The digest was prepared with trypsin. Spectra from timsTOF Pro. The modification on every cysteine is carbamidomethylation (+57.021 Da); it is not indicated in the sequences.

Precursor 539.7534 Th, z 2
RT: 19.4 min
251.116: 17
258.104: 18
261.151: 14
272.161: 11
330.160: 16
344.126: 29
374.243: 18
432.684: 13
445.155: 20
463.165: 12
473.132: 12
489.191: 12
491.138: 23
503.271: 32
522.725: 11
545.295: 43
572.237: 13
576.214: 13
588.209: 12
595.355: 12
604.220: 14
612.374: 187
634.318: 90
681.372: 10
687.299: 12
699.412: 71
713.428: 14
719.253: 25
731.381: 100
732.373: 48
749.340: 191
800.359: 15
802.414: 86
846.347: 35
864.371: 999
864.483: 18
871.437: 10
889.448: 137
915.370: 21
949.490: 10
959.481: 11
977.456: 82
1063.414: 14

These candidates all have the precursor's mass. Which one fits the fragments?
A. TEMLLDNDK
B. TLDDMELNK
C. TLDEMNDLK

TLDDMELNK, labeled B. Matching the b and y ions to the spectrum gives 1 for A, 8 for B and 5 for C.

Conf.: 0.99
Matched peaks: 261.151 -> y2+, 330.160 -> b3+, 374.243 -> y3+, 432.684 -> y7++, 491.138 -> DDME internal, 503.271 -> y4+, 634.318 -> y5+, 749.340 -> y6+, 800.359 -> b7-H2O+, 846.347 -> y7-H2O+, 864.371 -> y7+, 915.370 -> b8-NH3+, 977.456 -> y8+
Likely interfering peptide: STSAWGLEAR/2 at m/z 539.27, with 545.295 -> y5+, 731.381 -> y6+, 802.414 -> y7+, 889.448 -> y8+